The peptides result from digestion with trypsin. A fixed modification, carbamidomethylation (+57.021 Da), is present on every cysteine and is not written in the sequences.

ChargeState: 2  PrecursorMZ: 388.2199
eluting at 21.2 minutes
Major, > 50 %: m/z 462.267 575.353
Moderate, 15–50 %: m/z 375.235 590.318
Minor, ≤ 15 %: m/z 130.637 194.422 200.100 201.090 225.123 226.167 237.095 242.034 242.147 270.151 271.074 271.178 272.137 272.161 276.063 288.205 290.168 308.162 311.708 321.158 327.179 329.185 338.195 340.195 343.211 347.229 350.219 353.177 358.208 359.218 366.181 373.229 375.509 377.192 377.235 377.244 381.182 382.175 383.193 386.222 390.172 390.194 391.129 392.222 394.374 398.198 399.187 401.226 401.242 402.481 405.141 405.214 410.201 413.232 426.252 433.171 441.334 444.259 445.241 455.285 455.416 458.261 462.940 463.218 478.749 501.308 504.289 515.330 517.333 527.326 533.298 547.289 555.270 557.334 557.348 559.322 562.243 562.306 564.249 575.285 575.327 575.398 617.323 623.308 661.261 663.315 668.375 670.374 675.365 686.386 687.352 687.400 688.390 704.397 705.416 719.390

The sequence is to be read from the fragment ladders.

From precursor m/z 388.2199 and charge 2+, the neutral mass comes to 774.425 Da.

The y series goes from the C-terminus, and its starting value is water plus a proton (19.018):
y2 288.205: +269.187 = a gap that fits L/I + R (order open)
y3 375.235: +87.030 = S
y4 462.267: +87.032 = S
y5 575.353: +113.086 = L/I
y6 704.397: +129.044 = E
Difference between MH+ and the last y ion: 71.04 = A

Result: AELSS[269.187 Da], incomplete where a mass is shown. Each L may be isoleucine.

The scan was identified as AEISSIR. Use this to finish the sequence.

IR weighs 269.185, for the gap of 269.187.
The peptide's calculated mass is 774.424 Da.

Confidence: very strong
Ion assignments: 288.205 -> y2, 375.235 -> y3, 462.267 -> y4, 575.353 -> y5, 704.397 -> y6, 201.090 -> b2, 271.178 -> y2-NH3, 358.208 -> y3-NH3, 444.259 -> y4-H2O, 445.241 -> y4-NH3, 557.334 -> y5-H2O, 686.386 -> y6-H2O, 383.193 -> b4-H2O, 401.242 -> int ISSI